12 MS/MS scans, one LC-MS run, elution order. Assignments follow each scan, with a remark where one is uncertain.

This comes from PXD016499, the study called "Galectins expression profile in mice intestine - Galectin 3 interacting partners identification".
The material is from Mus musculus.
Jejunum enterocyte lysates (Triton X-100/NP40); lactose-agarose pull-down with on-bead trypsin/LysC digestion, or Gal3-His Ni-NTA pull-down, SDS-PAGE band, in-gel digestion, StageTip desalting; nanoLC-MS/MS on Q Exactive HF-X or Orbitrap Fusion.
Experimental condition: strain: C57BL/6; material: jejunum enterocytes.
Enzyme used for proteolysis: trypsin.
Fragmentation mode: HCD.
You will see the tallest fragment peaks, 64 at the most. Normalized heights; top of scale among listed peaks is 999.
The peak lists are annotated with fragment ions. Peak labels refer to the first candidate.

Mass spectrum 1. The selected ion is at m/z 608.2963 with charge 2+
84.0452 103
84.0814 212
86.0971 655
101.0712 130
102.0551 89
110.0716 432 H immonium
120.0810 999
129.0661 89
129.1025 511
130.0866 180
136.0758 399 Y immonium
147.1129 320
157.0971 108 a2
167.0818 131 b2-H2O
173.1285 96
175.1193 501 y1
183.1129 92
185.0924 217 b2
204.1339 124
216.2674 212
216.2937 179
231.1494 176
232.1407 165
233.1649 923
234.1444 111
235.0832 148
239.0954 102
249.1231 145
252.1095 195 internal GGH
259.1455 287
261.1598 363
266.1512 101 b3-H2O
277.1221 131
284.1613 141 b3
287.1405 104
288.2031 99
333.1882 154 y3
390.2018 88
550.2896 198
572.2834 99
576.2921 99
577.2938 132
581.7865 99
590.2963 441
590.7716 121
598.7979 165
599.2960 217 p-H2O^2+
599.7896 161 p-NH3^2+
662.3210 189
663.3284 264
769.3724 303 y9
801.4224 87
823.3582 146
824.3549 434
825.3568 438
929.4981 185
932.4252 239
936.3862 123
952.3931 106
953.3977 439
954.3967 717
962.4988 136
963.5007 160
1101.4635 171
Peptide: PSVYGGAGGHGTR (65%)

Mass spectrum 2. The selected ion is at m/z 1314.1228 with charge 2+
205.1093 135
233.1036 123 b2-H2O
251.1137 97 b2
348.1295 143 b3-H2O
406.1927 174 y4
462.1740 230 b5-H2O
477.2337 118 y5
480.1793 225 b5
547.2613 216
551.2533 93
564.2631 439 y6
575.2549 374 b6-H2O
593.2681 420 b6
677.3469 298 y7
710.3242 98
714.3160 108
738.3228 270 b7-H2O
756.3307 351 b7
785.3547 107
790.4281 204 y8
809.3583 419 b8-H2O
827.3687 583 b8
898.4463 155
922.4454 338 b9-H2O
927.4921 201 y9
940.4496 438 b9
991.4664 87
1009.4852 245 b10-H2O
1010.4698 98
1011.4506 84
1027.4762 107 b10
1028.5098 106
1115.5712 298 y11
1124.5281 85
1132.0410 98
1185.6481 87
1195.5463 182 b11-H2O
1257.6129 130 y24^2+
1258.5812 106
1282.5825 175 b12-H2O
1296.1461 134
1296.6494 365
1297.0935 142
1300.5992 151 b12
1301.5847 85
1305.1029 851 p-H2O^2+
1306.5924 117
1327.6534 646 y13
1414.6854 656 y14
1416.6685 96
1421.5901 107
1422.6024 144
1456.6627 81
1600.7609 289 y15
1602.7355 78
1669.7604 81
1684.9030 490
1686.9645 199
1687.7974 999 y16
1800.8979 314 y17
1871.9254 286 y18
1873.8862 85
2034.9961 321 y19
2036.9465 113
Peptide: (ac)-AHDGGIYAISWSPDSTHLLSASGDK (90%)
Modified residues: acetylation on the N-terminus
Mass error: +0.4 ppm
Species: Mus musculus

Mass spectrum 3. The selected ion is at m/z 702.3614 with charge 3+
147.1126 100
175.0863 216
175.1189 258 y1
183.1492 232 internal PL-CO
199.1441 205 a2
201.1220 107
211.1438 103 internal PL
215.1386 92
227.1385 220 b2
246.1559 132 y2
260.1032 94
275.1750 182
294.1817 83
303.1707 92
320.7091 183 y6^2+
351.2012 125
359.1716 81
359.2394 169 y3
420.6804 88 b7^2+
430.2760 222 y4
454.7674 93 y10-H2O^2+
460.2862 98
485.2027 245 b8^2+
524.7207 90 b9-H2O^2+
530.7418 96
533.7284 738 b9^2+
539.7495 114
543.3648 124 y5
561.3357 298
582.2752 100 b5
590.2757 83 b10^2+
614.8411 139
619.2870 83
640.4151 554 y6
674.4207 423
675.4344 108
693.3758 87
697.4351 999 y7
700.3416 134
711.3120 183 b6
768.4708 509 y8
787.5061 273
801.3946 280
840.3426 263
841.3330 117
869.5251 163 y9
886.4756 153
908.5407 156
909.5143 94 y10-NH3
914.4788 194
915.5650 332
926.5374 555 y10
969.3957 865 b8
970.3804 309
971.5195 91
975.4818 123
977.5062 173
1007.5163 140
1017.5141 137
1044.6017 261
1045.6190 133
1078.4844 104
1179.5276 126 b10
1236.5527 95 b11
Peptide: (+26)-ISMSHEEEPLGTAGPLALAR (75%)

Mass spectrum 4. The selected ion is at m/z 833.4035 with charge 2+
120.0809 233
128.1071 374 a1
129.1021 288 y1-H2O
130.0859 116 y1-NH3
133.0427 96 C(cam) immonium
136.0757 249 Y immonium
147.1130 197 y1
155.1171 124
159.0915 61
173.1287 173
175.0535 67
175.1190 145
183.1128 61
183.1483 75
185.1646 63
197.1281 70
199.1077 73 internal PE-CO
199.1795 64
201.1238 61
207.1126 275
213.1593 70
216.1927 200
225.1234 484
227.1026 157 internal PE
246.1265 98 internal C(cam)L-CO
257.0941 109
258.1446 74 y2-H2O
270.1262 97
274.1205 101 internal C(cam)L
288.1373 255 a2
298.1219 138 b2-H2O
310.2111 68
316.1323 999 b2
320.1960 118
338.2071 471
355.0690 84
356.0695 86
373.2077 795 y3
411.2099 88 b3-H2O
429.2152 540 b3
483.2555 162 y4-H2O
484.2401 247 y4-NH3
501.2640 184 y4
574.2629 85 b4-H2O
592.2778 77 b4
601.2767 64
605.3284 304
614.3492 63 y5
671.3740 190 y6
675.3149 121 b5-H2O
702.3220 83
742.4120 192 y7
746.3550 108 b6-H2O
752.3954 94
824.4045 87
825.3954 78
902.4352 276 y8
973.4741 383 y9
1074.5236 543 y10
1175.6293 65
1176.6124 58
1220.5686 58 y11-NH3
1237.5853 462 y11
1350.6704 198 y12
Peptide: (ac)-LC(cam)LYTAC(cam)AGIQPEK (85%)
Modified residues: acetylation on the N-terminus, carbamidomethylation on C2 and carbamidomethylation on C7
Mass error: +1.3 ppm
Species: Mus musculus

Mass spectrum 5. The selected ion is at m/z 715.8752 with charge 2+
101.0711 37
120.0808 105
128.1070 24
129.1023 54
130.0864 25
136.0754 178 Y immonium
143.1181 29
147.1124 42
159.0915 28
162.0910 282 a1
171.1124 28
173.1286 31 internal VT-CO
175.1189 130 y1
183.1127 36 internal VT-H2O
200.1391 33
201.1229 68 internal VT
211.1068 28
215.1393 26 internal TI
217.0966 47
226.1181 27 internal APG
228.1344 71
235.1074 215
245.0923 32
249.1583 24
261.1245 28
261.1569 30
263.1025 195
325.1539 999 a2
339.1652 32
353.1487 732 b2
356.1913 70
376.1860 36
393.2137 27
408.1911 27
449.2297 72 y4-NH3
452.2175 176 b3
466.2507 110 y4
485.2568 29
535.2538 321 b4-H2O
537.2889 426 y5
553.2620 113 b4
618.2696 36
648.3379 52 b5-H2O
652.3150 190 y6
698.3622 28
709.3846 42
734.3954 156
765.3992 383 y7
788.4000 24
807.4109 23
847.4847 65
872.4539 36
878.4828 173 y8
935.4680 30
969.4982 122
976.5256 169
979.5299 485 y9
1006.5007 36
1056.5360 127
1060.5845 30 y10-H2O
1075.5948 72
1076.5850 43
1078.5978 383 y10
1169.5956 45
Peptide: (+26)-YYVTIIDAPGHR (80%)

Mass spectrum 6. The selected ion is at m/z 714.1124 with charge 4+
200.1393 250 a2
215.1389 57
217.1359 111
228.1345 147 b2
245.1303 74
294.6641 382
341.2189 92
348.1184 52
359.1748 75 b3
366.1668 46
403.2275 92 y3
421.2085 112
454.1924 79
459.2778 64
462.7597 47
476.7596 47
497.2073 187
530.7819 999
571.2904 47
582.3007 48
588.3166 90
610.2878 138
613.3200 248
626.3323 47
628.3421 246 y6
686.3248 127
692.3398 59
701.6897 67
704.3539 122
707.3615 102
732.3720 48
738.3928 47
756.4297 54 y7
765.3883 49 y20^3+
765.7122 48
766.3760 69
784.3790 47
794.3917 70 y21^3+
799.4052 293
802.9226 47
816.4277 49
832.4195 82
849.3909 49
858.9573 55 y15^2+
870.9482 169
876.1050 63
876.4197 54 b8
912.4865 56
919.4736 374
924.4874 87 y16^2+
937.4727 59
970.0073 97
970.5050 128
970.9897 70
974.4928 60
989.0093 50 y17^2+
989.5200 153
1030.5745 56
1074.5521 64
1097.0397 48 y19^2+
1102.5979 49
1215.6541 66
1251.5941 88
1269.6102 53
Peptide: NLMLSTSEEMIEKEFNSIKPGAVER at M+1 (90%)
Modified residues: none
Species: Mus musculus

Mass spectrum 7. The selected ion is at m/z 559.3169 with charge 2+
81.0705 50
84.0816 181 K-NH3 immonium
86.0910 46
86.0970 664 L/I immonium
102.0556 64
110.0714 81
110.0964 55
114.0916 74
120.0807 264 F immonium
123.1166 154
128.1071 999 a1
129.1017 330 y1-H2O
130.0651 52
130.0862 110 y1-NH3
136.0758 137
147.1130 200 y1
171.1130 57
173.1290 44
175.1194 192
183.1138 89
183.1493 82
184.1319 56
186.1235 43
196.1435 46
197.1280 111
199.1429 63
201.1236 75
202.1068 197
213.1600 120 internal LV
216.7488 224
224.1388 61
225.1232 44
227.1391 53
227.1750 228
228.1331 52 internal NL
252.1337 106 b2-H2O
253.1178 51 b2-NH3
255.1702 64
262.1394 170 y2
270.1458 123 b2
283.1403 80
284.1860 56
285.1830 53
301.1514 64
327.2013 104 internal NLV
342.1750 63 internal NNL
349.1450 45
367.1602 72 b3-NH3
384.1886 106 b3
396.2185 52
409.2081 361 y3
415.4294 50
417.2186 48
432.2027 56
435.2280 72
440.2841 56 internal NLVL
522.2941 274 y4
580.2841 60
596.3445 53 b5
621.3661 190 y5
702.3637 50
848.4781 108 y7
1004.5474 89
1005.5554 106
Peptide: (ac)-LNNLVLFDK (45%)

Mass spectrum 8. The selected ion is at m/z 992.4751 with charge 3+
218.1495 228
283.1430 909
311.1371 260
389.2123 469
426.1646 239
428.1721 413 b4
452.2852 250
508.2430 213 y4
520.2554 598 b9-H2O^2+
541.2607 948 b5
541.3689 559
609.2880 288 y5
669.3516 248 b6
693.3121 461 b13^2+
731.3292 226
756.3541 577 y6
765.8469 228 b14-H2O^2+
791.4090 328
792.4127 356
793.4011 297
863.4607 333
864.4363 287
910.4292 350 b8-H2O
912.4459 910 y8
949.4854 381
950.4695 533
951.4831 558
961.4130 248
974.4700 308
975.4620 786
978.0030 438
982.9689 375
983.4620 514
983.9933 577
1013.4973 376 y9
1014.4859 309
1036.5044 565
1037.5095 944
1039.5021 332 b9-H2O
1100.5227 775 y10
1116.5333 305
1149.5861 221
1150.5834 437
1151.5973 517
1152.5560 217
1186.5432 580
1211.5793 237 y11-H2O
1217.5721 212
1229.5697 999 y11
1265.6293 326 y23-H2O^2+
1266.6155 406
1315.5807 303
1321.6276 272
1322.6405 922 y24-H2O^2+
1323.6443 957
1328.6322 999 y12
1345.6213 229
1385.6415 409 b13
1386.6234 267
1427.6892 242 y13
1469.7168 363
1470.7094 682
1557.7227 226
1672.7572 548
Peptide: DPTNIKW(ox)GEAGAEYVVESTGVFTTMEK (65%)

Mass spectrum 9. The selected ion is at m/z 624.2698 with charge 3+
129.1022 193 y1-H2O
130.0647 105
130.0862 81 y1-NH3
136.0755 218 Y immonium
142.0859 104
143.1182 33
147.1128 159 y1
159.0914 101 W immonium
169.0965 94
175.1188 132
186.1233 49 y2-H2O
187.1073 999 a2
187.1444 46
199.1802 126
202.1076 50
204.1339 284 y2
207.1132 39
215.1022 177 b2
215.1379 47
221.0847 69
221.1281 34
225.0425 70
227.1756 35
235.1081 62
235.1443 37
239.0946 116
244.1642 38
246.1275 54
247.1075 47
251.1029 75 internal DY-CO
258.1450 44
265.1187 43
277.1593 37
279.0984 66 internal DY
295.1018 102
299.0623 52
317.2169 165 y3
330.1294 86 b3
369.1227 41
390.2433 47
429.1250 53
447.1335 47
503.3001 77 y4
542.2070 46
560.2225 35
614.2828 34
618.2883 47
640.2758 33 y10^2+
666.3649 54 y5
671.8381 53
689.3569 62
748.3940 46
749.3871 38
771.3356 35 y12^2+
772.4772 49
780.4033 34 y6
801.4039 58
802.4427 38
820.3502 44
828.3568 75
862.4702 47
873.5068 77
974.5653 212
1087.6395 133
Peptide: DVDYVC(cam)ISDNYWLGK + an aluminium ion in place of three protons (+23.958 Da) (site open) (90%)
Species: Mus musculus

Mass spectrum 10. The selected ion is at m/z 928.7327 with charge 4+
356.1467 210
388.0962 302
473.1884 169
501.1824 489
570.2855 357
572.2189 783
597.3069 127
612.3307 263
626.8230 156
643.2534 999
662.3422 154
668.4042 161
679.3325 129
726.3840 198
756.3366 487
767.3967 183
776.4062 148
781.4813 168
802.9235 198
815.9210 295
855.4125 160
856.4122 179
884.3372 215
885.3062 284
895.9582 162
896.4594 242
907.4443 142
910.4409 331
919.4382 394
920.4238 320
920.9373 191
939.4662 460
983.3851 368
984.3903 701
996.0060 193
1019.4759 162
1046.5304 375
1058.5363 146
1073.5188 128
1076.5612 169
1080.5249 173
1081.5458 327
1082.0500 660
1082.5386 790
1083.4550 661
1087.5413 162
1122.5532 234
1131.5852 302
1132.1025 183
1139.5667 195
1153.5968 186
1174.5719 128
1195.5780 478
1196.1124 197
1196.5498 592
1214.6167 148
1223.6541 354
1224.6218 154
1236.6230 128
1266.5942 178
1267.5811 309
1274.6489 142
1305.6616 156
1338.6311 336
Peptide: no confident match

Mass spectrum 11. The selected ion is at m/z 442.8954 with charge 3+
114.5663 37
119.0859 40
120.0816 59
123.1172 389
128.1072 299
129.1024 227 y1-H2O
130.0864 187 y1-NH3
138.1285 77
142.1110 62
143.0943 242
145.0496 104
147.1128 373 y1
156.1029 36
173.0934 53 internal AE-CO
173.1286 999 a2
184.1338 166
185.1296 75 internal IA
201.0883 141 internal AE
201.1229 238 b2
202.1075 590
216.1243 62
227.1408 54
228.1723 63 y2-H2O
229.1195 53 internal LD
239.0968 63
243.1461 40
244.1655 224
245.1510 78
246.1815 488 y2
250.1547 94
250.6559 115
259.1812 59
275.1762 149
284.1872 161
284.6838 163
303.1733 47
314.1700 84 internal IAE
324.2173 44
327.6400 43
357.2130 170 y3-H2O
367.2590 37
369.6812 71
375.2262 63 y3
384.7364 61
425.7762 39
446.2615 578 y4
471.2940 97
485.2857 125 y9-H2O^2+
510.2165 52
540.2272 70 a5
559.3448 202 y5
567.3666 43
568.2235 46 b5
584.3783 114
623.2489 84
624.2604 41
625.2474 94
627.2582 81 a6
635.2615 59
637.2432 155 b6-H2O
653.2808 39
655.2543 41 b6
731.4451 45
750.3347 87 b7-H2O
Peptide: SLDLDSIIAEVK with an aluminium ion in place of three protons (+23.958 Da); the site is not settled (90%)

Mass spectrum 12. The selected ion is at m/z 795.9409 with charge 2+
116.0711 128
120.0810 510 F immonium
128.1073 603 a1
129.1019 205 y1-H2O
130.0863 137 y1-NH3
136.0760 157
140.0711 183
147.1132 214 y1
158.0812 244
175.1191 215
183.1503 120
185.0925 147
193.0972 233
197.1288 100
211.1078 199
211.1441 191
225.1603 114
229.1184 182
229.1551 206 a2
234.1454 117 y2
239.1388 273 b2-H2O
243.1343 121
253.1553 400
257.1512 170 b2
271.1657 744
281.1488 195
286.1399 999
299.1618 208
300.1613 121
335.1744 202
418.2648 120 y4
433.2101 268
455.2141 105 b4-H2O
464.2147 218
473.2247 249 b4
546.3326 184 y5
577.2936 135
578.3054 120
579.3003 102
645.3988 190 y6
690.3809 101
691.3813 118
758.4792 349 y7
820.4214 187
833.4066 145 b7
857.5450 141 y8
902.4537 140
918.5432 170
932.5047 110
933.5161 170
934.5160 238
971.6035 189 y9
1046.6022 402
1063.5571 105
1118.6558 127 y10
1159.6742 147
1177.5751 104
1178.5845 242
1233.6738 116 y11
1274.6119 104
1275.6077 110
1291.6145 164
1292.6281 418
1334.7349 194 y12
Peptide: (ac)-LTTDFNVIVQALSK (85%)
Modified residues: acetylation on the N-terminus
Mass error: +0.5 ppm
Species: Mus musculus